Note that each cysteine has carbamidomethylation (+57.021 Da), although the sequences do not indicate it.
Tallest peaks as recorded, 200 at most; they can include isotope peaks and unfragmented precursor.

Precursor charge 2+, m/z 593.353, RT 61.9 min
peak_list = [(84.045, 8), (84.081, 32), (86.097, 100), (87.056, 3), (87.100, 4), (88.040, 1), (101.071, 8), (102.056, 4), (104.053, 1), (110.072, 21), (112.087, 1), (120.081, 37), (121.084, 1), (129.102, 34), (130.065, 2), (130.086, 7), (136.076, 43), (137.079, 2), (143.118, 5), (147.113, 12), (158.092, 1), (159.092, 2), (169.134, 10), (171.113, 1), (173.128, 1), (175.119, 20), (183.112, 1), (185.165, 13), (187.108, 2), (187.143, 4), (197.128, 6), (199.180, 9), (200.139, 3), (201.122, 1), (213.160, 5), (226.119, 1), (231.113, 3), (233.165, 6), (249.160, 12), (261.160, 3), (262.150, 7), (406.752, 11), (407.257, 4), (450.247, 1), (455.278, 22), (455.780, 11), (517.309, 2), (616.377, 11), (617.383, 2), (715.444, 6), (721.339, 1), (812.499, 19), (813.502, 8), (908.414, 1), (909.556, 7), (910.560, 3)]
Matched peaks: [(175.119, "y1 +R"), (517.309, "y4 +QLT"), (616.377, "y5 +V"), (715.444, "y6 +V"), (812.499, "y7 +P"), (406.752, "y7++"), (909.556, "y8 +P"), (455.278, "y8++"), (158.092, "y1-NH3"), (249.160, "a2"), (169.134, "int PV-CO"), (197.128, "int PV"), (84.045, "immonium Q-NH3"), (86.097, "immonium L/I"), (101.071, "immonium Q"), (112.087, "immonium R-NH3"), (136.076, "immonium Y"), (87.100, "immonium L/I iso1"), (137.079, "immonium Y iso1"), (407.257, "y7++ iso1"), (455.780, "y8++ iso1"), (617.383, "y5 iso1"), (813.502, "y7 iso1"), (910.560, "y8 iso1")]
Peptide: LYPPVVQLTR (confidence 99%)
Modifications: none
Explained intensity: 59%
Measured neutral mass: 1184.691 Da

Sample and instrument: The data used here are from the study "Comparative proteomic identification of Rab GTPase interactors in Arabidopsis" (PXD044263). The biological material was derived from Arabidopsis thaliana. Sample details: strain: Col-0; material: roots; treatment: naphthyl acetic acid; dose: 5 µM; time: 3 days after treatment (17 days growth); medium: 0.3x Murashige and Skoog, 1% sucrose, liquid; extract: anti-GFP co-immunoprecipitation of crosslinked microsomes. Digested with trypsin. What were the spectra measured on? Q Exactive.